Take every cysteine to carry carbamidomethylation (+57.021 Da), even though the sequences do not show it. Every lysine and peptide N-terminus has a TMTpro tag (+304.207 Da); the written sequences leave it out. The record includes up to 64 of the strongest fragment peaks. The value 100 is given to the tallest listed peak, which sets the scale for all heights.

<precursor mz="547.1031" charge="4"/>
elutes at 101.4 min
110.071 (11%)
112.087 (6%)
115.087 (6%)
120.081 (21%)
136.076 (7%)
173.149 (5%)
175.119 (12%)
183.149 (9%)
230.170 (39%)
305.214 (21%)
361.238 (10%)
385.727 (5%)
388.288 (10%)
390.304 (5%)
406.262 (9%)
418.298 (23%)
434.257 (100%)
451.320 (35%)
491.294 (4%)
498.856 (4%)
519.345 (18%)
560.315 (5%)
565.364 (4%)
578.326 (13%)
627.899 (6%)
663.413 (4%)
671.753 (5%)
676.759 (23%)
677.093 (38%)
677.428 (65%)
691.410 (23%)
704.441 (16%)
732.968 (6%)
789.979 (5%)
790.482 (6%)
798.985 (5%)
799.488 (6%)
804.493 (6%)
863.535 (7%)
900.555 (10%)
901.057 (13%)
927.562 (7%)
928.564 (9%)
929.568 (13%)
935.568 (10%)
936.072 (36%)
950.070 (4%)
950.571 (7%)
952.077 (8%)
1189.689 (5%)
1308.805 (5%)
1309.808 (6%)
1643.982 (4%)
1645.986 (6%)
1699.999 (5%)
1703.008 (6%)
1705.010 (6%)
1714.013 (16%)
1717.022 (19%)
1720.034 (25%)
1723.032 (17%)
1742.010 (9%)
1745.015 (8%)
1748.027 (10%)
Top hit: LFRPIEELKK
Estimated probability: 99%
Could also be: none
Precursor error: +0.8 ppm; Cleavages seen: 6 of 9
Interpreted peaks:
110.071 (11%) <n/a>
112.087 (6%) <immonium R-17>
115.087 (6%) <n/a>
120.081 (21%) <immonium F>
136.076 (7%) <n/a>
173.149 (5%) <n/a>
175.119 (12%) <n/a>
183.149 (9%) <n/a>
230.170 (39%) <n/a>
305.214 (21%) <intact tag>
361.238 (10%) <b3^2>
385.727 (5%) <n/a>
388.288 (10%) <n/a>
390.304 (5%) <a1>
406.262 (9%) <n/a>
418.298 (23%) <b1>
434.257 (100%) <n/a>
451.320 (35%) <y1>
491.294 (4%) <n/a>
498.856 (4%) <y3^2>
519.345 (18%) <n/a>
560.315 (5%) <n/a>
565.364 (4%) <b2>
578.326 (13%) <n/a>
627.899 (6%) <y5^2>
663.413 (4%) <n/a>
671.753 (5%) <n/a>
676.759 (23%) <n/a>
677.093 (38%) <n/a>
677.428 (65%) <n/a>
691.410 (23%) <n/a>
704.441 (16%) <b3-17>
732.968 (6%) <y7^2>
789.979 (5%) <n/a>
790.482 (6%) <n/a>
798.985 (5%) <n/a>
799.488 (6%) <n/a>
804.493 (6%) <n/a>
863.535 (7%) <n/a>
900.555 (10%) <n/a>
901.057 (13%) <n/a>
927.562 (7%) <n/a>
928.564 (9%) <n/a>
929.568 (13%) <n/a>
935.568 (10%) <n/a>
936.072 (36%) <n/a>
950.070 (4%) <n/a>
950.571 (7%) <n/a>
952.077 (8%) <n/a>
1189.689 (5%) <b7>
1308.805 (5%) <n/a>
1309.808 (6%) <n/a>
1643.982 (4%) <n/a>
1645.986 (6%) <n/a>
1699.999 (5%) <n/a>
1703.008 (6%) <n/a>
1705.010 (6%) <n/a>
1714.013 (16%) <n/a>
1717.022 (19%) <n/a>
1720.034 (25%) <n/a>
1723.032 (17%) <n/a>
1742.010 (9%) <n/a>
1745.015 (8%) <n/a>
1748.027 (10%) <n/a>

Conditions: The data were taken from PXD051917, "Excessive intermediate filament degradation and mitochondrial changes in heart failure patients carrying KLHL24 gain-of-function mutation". Source species: Homo sapiens. The proteins were cleaved with trypsin. The measurements used Orbitrap Exploris 480 as the mass spectrometer and HCD for fragmentation.